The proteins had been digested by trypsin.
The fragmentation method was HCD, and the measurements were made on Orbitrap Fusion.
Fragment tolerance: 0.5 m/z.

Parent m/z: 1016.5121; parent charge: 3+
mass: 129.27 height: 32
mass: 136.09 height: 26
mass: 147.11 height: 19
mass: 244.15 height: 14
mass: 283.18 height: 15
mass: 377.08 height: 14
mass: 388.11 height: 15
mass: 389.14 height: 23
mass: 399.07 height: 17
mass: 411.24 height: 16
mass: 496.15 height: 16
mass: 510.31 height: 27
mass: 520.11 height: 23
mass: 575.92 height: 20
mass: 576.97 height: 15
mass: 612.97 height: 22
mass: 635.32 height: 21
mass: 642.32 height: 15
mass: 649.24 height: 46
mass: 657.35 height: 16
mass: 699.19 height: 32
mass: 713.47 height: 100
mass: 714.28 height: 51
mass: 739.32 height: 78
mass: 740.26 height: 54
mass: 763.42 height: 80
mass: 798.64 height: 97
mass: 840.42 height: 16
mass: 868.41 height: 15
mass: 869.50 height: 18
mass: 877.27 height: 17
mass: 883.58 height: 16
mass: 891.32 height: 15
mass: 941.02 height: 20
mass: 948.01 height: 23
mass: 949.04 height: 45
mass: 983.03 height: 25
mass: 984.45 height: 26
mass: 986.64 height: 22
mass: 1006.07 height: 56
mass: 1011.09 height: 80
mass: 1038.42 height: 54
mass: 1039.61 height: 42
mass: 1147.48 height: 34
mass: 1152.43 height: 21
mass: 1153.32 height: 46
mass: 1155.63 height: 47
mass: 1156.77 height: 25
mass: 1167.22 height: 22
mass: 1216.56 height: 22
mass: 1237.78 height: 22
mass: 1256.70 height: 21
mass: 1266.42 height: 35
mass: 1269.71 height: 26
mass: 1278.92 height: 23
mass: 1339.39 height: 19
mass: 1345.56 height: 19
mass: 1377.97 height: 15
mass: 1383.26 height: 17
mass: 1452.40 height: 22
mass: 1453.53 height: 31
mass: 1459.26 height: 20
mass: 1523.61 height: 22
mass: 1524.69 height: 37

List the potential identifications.
IGLAEELRHMFQVAWNNPSDPYKGFK
Assignment confidence: near certain

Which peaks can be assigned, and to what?
713.47 [b12(2+)], 798.64 [b14(2+)], 739.32 [y6], 1038.42 [y9], 649.24 [b11(2+)], 1039.61 [y9 13C], 1524.69 [b13], 1266.42 [y11], 510.31 [b9(2+)], 136.09 [imm(Y)], 1523.61 [y13], 1452.40 [y12], 1152.43 [y10], 575.92 [b10(2+)], 147.11 [y1], 642.32 [y5], 891.32 [b15(2+)], 1377.97 [b24(2+)]

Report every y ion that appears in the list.
y1, y5, y6, y9, y10, y11, y12 and y13.

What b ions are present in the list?
b9, b10, b11, b12, b13, b14, b15 and b24.

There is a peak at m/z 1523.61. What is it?
It is y13 at m/z 1523.61: the last 13 residues (AWNNPSDPYKGFK), charge 1+.

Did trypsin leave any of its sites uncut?
2; cleavage was missed after R8 and K23.